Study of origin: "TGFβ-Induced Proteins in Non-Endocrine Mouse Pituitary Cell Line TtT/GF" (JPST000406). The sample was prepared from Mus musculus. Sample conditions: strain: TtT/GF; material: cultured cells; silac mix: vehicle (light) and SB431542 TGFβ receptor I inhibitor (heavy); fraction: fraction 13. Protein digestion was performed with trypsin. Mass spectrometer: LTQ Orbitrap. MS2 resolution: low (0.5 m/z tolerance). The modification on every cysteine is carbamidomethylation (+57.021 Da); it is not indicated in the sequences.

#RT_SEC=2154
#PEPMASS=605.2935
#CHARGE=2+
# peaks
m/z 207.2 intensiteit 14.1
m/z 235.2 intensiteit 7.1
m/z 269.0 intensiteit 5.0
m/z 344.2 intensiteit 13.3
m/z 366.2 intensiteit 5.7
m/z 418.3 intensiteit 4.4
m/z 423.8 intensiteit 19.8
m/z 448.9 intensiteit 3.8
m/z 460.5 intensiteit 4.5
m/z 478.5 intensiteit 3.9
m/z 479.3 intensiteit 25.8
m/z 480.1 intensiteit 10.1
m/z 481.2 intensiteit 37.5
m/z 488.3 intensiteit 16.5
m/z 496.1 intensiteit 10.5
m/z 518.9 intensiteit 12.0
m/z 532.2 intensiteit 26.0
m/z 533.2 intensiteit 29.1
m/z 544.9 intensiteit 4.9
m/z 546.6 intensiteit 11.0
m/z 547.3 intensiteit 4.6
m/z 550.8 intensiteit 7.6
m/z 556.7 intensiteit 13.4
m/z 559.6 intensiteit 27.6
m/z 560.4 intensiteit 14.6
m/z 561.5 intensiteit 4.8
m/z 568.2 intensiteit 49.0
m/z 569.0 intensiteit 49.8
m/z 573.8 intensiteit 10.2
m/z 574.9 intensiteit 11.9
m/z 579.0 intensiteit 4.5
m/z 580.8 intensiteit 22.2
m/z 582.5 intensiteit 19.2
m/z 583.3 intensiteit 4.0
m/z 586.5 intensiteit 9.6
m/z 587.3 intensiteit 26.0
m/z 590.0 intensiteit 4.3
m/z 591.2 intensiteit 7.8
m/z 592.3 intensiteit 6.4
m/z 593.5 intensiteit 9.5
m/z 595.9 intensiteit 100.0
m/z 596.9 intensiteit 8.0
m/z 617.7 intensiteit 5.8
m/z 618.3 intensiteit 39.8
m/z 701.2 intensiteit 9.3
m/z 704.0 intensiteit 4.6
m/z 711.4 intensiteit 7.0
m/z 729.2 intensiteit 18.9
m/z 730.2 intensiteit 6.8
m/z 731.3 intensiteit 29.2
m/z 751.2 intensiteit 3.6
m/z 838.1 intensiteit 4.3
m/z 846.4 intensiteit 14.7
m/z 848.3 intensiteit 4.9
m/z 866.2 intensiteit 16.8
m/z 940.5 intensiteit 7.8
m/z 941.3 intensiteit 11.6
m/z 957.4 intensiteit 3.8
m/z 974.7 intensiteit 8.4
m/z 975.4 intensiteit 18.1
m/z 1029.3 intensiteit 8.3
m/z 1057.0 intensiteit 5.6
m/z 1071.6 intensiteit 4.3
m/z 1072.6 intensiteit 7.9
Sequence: SFEDIHHYR[Label:13C(6)]
Confidence in the match: near certain, 99%
Could also be: none found
Mods: a heavy SILAC label on R9
Theoretical neutral mass: 1208.5670 Da
Mass error: +4.5 ppm
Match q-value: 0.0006
From protein: GTPase KRas (Kras, P32883)
Position in protein: 89-97
Order taken from the database: S1-F2
Matched peaks: a2 at 207.2, y2 at 344.2, y5++ at 366.2, y6++ at 423.8, y7-H2O++ or b4 at 479.3, y3 at 481.2, y7++ at 488.3, precursor-H2O++ at 595.9, y4 at 618.3, b6 at 729.2, b6 isotope at 730.2, y5 at 731.3, y6 at 846.4, b7-H2O at 848.3, b7 at 866.2, y7-H2O at 957.4, y7 at 975.4, b8 at 1029.3